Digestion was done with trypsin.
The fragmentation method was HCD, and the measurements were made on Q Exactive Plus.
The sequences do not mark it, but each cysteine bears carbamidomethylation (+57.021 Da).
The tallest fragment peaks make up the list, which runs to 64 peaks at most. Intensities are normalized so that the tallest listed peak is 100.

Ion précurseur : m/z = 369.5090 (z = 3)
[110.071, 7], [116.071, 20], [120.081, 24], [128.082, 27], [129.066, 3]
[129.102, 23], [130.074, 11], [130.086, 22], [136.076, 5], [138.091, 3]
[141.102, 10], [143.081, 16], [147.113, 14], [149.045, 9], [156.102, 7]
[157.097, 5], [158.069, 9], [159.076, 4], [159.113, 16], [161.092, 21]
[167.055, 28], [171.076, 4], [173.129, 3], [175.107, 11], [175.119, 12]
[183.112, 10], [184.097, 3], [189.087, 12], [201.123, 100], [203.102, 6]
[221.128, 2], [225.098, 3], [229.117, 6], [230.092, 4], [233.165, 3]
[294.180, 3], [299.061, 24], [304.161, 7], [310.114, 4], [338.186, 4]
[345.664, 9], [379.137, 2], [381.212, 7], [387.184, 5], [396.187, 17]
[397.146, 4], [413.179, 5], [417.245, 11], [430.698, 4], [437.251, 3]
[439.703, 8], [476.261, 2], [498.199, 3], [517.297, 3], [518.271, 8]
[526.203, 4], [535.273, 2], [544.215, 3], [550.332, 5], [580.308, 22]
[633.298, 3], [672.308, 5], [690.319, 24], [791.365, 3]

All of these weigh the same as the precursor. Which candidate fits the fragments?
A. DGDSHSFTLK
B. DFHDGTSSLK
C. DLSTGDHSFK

The peptide is DLSTGDHSFK (C).

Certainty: confident, 99%
What each peak is:
| m/z | ion |
|---|---|
| 201.12 | a2 |
| 690.32 | y6 |
| 120.08 | immonium F |
| 129.10 | y1-H2O |
| 130.09 | y1-NH3 |
| 161.09 | internal ST-CO |
| 396.19 | y7++ |
| 147.11 | y1 |
| 189.09 | internal ST |
| 345.66 | y6++ |
| 439.70 | y8++ |
| 518.27 | y4 |
| 381.21 | y3 |
| 110.07 | immonium H |
| 229.12 | b2 |
| 387.18 | y7-H2O++ |
| 672.31 | y6-H2O |
| 397.15 | internal GDHS |
| 171.08 | internal ST-H2O |
| 430.70 | y8-H2O++ |
| 159.08 | internal TG |
| 310.11 | internal GDH |
| 633.30 | y5 |
| 225.10 | internal HS |
| 791.37 | y7 |
| 294.18 | y2 |